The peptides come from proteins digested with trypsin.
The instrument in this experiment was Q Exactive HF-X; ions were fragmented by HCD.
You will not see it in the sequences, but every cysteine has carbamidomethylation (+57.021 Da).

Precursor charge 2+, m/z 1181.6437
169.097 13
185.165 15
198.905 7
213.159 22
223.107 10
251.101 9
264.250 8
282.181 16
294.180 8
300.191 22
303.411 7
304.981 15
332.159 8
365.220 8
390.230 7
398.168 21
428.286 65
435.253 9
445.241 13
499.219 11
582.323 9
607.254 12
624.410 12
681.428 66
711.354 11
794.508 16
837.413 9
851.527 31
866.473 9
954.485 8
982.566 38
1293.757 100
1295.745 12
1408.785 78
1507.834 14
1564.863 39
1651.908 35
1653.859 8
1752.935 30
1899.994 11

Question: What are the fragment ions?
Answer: {"y4": 428.286, "y6": 624.410, "y7": 681.428, "y8": 794.508, "y9": 851.527, "y10": 982.566, "y14": 1408.785, "y15": 1507.834, "y16": 1564.863, "y17": 1651.908, "y18": 1752.935, "y19": 1899.994, "b2": 213.159, "b3": 300.191, "b6": 711.354, "b9": 954.485, "b3-H2O": 282.181, "b4-H2O": 445.241, "b8-H2O": 837.413, "a2": 185.165, "internal PA": 169.097, "internal SY-CO": 223.107, "internal SY": 251.101, "internal PVP": 294.180, "internal SIM": 332.159, "internal SYF": 398.168, "internal SYFT": 499.219}

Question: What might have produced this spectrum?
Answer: {"LVSYFTSGVEPSIMGIGPVPAIK": "99%"}

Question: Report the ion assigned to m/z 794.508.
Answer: The signal at m/z 794.508 corresponds to y8, namely the last 8 residues (IGPVPAIK), charge 1+.

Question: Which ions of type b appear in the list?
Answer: b2, b3, b6 and b9.

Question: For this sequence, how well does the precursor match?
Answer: m/z calculated: 1181.6400. Resulting error: +3.1 ppm.

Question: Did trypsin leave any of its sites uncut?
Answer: It has none.